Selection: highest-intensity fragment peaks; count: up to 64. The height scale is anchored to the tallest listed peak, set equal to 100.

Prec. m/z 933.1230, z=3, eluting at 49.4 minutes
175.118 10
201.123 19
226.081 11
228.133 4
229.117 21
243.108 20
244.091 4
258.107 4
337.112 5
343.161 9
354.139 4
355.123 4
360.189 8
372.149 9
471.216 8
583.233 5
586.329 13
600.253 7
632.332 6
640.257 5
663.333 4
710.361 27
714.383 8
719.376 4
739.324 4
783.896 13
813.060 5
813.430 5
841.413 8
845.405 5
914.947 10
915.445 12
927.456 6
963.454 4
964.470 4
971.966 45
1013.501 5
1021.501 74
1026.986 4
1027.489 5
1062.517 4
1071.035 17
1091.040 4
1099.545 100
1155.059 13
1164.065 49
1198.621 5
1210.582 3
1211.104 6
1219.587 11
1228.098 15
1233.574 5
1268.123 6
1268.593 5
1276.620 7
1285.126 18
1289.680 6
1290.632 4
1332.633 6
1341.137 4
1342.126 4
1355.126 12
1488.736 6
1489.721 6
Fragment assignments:
mz,ion
175.12,y1
710.36,y6
719.38,y12(2+)
783.90,y13(2+)
841.41,y14(2+)
914.95,y15(2+)
971.97,y16(2+)
1021.50,y17(2+)
1071.04,y18(2+)
1099.55,y19(2+)
1164.07,y20(2+)
1228.10,y21(2+)
1285.13,y22(2+)
229.12,b2
343.16,b3
471.22,b4
600.25,b5
963.45,y16-17(2+)
1062.52,y18-17(2+)
1091.04,y19-17(2+)
1155.06,y20-18(2+)
1219.59,y21-17(2+)
1341.14,y23-17(2+)
583.23,b5-17
640.26,b6-17
739.32,b7-17
201.12,a2
226.08,internal-EN-18
243.11,internal-NQ
244.09,internal-EN
258.11,internal-QE
354.14,internal-ENQ-18
372.15,internal-ENQ
915.45,y15(2+) iso1
Sequences that fit:
#1 VENQEGVVNFDEILRETDSFMVAR: 0.99
Monoisotopic mass: 2796.3389 Da | Mass error: +3.0 ppm | Matched intensity: 77% | Measured neutral mass: 2796.347 Da | Order not fixed by the main ion series: V1-E2, I13-D18, S19-A23

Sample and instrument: Taxonomy: Nicotiana benthamiana. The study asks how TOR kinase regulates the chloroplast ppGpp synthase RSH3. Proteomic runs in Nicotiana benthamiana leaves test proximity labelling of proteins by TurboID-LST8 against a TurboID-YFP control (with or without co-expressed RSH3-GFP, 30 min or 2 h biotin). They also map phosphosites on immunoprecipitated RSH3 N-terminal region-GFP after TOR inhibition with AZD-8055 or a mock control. Experimental condition: material: leaf; treatment: vehicle (DMSO). Proteins were cut into peptides with trypsin. Spectra were recorded on Q Exactive using HCD fragmentation.